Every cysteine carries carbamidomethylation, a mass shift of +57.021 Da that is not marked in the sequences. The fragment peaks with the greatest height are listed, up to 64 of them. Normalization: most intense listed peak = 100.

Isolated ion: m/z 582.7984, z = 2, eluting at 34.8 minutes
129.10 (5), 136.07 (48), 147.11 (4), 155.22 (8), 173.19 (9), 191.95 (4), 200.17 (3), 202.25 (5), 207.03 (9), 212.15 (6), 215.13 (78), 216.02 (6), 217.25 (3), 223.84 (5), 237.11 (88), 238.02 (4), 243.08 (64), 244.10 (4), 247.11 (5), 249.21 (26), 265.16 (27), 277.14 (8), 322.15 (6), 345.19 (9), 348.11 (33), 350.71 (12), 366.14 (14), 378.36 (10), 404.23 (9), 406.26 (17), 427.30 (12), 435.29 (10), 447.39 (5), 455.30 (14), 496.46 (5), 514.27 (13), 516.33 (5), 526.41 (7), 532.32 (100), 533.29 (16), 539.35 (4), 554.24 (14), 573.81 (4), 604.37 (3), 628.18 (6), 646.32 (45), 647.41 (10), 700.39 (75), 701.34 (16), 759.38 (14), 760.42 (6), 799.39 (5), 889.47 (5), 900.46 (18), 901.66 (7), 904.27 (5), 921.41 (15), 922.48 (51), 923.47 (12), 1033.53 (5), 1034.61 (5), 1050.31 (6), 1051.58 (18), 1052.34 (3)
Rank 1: IEYLNPGGSSK
Certainty: very strong
Lower-ranked matches: none
Formula: C51H81N13O18
Theoretical neutral mass: 1163.5823 Da
Precursor error: -0.0 ppm
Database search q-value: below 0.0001
Order not shown by the fragments: G7-S10
Fragment assignments:
129.10 5 y1-H2O
136.07 48 Y immonium
147.11 4 y1
155.22 8 unknown
173.19 9 unknown
191.95 4 unknown
200.17 3 unknown
202.25 5 unknown
207.03 9 unknown
212.15 6 unknown
215.13 78 a2
216.02 6 unknown
217.25 3 unknown
223.84 5 unknown
237.11 88 unknown
238.02 4 unknown
243.08 64 b2
244.10 4 unknown
247.11 5 unknown
249.21 26 unknown
265.16 27 unknown
277.14 8 unknown
322.15 6 unknown
345.19 9 unknown
348.11 33 unknown
350.71 12 unknown
366.14 14 unknown
378.36 10 y4 or a3
404.23 9 unknown
406.26 17 b3
427.30 12 unknown
435.29 10 y5
447.39 5 unknown
455.30 14 unknown
496.46 5 unknown
514.27 13 y6-H2O
516.33 5 unknown
526.41 7 y10++
532.32 100 y6
533.29 16 y6 M+1
539.35 4 unknown
554.24 14 unknown
573.81 4 precursor-H2O++
604.37 3 unknown
628.18 6 unknown
646.32 45 y7
647.41 10 y7 M+1
700.39 75 unknown
701.34 16 unknown
759.38 14 y8
760.42 6 y8 M+1
799.39 5 unknown
889.47 5 unknown
900.46 18 unknown
901.66 7 unknown
904.27 5 unknown
921.41 15 unknown
922.48 51 y9
923.47 12 y9 M+1
1033.53 5 y10-H2O
1034.61 5 unknown
1050.31 6 unknown
1051.58 18 y10
1052.34 3 unknown

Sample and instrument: The sample derives from Mycolicibacterium smegmatis. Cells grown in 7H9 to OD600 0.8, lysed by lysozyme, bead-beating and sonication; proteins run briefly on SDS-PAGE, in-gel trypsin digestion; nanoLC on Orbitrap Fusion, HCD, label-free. The protease used was trypsin. Source instrument: Orbitrap Fusion. Low-resolution MS/MS; allow 0.5 m/z on fragment masses.